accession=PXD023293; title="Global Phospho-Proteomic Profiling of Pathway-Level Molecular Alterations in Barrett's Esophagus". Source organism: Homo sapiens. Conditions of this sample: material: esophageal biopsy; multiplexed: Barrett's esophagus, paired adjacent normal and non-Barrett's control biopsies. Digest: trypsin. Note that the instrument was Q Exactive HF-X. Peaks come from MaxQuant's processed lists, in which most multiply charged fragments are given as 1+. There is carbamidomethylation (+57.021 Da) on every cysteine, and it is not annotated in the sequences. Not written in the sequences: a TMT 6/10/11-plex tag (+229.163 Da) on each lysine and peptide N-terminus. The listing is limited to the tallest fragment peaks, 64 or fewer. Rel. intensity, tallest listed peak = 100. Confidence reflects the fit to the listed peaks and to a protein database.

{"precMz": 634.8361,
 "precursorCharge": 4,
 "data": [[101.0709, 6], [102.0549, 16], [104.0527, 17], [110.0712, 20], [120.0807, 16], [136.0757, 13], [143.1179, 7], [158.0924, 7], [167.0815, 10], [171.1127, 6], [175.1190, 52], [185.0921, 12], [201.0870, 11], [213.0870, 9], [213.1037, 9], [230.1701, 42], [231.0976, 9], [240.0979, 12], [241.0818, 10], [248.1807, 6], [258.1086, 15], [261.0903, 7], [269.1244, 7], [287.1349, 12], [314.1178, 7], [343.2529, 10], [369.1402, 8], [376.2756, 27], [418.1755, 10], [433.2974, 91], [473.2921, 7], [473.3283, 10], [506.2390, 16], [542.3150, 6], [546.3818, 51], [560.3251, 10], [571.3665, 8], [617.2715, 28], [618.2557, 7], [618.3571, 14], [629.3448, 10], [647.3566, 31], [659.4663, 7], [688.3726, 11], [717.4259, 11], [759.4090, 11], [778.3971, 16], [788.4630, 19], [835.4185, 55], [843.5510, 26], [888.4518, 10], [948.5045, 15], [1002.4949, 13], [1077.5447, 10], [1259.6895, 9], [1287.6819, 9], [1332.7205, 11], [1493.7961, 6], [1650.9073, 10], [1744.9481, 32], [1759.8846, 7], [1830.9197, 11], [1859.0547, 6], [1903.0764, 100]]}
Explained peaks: 376.2756 = y1+, 433.2974 = y2+, 546.3818 = y3+, 659.4663 = y4+, 843.5510 = y6+, 473.2921 = b3+, 560.3251 = b4+, 647.3566 = b5+, 778.3971 = b6+, 835.4185 = b7+, 948.5045 = b8+, 1077.5447 = b9+, 542.3150 = b4-H2O+, 629.3448 = b5-H2O+, 101.0709 = imm. Q, 102.0549 = imm. E, 104.0527 = imm. M, 230.1701 = cleaved tag
Matches:
1. AATSSMGLETEEQEPSIIGK (prob. 99%)
Modifications: only the fixed ones | Formula: C102[13C]8H184N24[15N]2O39S | Error: +0.4 ppm | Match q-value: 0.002 | Source protein: Protein-glutamine gamma-glutamyltransferase E (TGM3, Q08188) | Location: 467-486 | Protein's organism: Homo sapiens | Precursor neutral mass: 2535.315 Da